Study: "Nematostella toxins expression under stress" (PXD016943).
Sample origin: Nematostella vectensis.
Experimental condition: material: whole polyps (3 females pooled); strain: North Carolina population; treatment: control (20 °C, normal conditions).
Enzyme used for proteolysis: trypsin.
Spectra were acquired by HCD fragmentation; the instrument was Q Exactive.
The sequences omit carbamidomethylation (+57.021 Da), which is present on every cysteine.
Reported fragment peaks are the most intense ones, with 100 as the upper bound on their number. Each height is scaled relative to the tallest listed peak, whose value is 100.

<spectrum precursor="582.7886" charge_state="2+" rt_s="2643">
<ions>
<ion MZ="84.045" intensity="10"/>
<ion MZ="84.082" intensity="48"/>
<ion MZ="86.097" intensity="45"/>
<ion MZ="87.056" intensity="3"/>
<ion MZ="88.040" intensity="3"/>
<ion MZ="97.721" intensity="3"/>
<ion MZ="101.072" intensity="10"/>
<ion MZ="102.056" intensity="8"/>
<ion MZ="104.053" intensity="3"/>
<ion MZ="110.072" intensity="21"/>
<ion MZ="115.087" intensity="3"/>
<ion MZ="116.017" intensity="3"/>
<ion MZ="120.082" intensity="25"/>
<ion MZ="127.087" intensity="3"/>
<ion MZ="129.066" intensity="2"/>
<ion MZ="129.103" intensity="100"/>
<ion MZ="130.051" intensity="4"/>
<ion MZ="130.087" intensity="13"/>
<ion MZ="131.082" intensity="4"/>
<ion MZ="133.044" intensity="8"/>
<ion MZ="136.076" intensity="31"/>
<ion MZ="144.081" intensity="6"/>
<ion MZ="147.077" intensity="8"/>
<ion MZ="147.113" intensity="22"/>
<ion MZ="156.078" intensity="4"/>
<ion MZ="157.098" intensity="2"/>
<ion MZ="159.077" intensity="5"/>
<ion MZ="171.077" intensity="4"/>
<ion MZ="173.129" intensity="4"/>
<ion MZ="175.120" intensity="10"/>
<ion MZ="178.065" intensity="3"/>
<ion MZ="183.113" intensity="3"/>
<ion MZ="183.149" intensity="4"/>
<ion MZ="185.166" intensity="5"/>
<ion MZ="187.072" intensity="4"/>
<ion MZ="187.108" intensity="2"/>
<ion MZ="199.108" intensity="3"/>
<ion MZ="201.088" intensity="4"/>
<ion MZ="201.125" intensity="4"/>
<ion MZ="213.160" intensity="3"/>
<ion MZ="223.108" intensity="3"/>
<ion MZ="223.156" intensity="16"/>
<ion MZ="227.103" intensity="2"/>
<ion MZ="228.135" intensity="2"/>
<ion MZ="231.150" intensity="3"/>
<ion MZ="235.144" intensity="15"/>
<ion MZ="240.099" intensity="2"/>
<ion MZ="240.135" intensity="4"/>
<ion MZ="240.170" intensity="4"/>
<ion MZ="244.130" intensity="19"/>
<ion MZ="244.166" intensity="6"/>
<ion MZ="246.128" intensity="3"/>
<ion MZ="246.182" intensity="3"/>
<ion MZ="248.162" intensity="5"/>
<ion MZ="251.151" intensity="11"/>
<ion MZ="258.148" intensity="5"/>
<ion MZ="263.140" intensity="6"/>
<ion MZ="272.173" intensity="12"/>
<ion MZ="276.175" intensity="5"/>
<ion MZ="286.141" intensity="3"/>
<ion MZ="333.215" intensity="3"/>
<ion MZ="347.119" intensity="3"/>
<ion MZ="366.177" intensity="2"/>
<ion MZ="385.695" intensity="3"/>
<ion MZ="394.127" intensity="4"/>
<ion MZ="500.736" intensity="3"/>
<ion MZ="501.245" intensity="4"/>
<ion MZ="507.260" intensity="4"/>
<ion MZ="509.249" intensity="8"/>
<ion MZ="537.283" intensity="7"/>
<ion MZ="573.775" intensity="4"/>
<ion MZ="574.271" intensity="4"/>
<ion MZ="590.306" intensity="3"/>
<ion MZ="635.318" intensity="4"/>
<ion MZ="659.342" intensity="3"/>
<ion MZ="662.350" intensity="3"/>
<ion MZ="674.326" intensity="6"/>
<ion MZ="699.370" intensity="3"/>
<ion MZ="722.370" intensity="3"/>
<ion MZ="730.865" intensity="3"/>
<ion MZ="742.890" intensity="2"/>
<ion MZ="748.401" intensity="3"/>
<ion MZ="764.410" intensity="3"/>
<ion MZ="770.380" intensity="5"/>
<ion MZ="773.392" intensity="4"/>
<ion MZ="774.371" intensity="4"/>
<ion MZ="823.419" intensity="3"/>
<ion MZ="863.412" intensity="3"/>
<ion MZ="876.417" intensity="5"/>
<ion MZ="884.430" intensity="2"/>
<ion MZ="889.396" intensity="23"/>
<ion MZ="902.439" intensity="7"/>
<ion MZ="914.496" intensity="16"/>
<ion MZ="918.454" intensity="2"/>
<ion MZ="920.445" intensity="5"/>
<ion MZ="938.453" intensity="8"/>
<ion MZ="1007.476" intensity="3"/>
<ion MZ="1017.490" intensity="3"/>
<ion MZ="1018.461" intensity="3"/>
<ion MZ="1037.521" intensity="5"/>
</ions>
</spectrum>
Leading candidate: FKDDYYSVK
ID confidence: very strong, 99%
Close rivals: nothing close
PTMs: none | Error: +10.9 ppm | Source protein: Uncharacterized protein (NEMVEDRAFT_v1g236578, A7RRT7) | Order not fixed by the main ion series: none
Interpreted peaks:
* 84.082 = immonium K-NH3
* 88.040 = immonium D
* 120.082 = immonium F
* 129.103 = y1-H2O
* 130.087 = y1-NH3
* 136.076 = immonium Y
* 147.113 = y1
* 246.182 = y2
* 333.215 = y3
* 394.127 = int(DDY)
* 500.736 = y8-NH3++
* 509.249 = y8++
* 573.775 = precursor-H2O++
* 574.271 = precursor-NH3++
* 659.342 = y5
* 774.371 = y6
* 889.396 = y7
* 1017.490 = y8
* 1018.461 = b8